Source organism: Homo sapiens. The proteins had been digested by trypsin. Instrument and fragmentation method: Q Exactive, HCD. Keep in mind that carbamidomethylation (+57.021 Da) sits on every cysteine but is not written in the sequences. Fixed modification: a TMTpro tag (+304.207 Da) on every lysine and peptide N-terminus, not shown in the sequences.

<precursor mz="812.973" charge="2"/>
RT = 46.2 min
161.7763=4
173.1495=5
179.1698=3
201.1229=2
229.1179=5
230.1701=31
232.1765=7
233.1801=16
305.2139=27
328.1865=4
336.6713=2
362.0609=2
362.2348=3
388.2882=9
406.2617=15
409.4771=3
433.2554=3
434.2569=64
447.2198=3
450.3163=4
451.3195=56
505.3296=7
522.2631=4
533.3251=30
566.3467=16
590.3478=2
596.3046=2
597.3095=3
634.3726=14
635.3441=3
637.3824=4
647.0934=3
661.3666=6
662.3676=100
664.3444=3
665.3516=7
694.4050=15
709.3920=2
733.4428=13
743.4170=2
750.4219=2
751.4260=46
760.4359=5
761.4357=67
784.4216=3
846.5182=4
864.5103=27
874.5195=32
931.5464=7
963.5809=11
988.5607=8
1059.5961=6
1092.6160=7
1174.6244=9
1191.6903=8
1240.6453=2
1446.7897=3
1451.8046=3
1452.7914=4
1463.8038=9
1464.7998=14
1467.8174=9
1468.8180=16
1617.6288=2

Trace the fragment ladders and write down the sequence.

In neutral form, the 2+ precursor at m/z 812.973 has a mass of 1623.931 Da.

y series, read from the C-terminus, starting from water plus a proton (19.018):
y1 451.3195: +432.3017 = K(+304.21)
y2 566.3467: +115.0272 = D
y3 637.3824: +71.0357 = A
y4 694.4050: +57.0226 = G
y5 751.4260: +57.0210 = G
y6 864.5103: +113.0843 = L/I
y7 963.5809: +99.0706 = V
y8 1092.6160: +129.0351 = E
y9 1191.6903: +99.0743 = V
What remains between the final y ion and the whole peptide (MH+)? 433.25 = E with the terminal +304.21

b series | from N-terminus | start H+ (1.007):
b1 434.2569: +433.2496 = E with the terminal +304.21
b2 533.3251: +99.0682 = V
b3 662.3676: +129.0425 = E
b4 761.4357: +99.0681 = V
b5 874.5195: +113.0838 = L/I
b6 931.5464: +57.0269 = G
b7 988.5607: +57.0143 = G
b8 1059.5961: +71.0354 = A
b9 1174.6244: +115.0283 = D
End of the b ladder to MH+ - H2O: 432.30 = K(+304.21)

The peptide that matches is EVEVIGGADK, with a calculated mass of 1623.933 Da. Telling L from I takes more than these masses.

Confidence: 99%
Fragment matches: 662.3676 (b3), 761.4357 (b4), 434.2569 (b1), 451.3195 (y1), 751.4260 (y5), 874.5195 (b5), 533.3251 (b2), 305.2139 (whole tag), 864.5103 (y6), 566.3467 (y2), 694.4050 (y4), 406.2617 (a1), 634.3726 (a3), 733.4428 (a4), 963.5809 (y7), 1174.6244 (b9), 988.5607 (b7), 1191.6903 (y9), 931.5464 (b6), 1092.6160 (y8), 505.3296 (a2), 1059.5961 (b8), 229.1179 (int. VE), 328.1865 (int. VEV), 637.3824 (y3), 201.1229 (int. VE-CO)